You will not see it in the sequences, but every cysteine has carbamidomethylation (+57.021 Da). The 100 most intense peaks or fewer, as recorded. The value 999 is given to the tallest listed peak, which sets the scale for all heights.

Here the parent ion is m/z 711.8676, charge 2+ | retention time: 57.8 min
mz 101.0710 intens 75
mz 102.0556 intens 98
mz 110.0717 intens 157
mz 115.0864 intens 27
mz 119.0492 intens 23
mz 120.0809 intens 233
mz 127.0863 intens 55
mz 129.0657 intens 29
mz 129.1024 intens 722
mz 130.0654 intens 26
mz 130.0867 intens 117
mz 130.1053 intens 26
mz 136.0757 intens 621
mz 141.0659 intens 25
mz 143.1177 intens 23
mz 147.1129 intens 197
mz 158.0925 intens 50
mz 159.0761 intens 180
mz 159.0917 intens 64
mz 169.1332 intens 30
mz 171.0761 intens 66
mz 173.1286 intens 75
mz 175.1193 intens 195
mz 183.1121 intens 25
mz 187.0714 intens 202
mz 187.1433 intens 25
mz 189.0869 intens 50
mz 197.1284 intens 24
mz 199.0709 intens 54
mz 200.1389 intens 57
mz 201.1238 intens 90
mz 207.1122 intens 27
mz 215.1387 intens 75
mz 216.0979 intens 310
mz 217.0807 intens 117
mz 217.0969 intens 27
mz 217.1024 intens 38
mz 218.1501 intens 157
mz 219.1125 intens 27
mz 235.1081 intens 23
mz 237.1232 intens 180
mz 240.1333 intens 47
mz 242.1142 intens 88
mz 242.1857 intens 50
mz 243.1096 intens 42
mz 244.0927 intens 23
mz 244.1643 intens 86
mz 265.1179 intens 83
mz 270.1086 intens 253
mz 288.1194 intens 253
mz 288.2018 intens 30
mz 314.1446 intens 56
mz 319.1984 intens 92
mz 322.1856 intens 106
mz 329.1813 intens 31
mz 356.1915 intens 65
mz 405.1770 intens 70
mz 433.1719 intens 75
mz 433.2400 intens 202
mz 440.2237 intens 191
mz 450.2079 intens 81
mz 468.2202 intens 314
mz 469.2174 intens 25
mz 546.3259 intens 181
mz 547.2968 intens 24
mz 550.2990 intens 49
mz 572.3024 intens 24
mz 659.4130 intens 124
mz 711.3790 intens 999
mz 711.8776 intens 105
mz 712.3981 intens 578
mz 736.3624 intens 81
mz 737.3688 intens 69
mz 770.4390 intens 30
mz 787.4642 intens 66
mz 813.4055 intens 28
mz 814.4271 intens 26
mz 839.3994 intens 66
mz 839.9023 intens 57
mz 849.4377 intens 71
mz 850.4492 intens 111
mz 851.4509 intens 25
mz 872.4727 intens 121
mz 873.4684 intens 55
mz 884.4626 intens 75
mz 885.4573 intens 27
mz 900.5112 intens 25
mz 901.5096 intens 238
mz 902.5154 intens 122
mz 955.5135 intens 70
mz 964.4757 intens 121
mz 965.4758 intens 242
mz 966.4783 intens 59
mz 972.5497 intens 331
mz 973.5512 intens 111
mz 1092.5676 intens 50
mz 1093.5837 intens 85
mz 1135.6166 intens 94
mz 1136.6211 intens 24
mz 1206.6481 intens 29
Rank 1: DATYANQLLNTAK (prob. 0.99)
Modifications: none | Chemical formula: C61H99N17O22 | Theoretical neutral mass: 1421.7151 Da | Cleavages seen: 11 of 12 | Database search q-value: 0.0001 | From protein: Endoglucanase (DPMN_065642, A0A9D3YWV0) | Location: 392-404 | Protein's organism: Dreissena polymorpha | Observed mass: 1421.721 Da
Peak annotations: 129.1024: y1-18, 136.0757: imm. Y, 972.5497: y9, 288.1194: b3, 270.1086: b3-18, 901.5096: y8, 187.0714: b2, 433.2400: y4, 147.1129: y1, 546.3259: y5, 159.0761: a2, 218.1501: y2, 659.4130: y6, 902.5154: y8 iso1, 130.0867: y1-17, 973.5512: y9 iso1, 1135.6166: y10, 319.1984: y3, 201.1238: y2-17, 433.1719: b4-18, 101.0710: imm. Q, 955.5135: y9-17, 787.4642: y7, 356.1915: NQL internal, 200.1389: y2-18, 314.1446: ANQ internal, 329.1813: LNT internal, 770.4390: y7-17, 130.1053: y1-18 iso1, 1136.6211: y10 iso1

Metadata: Organism: Dreissena polymorpha. Protease used: trypsin. MS used: Q Exactive.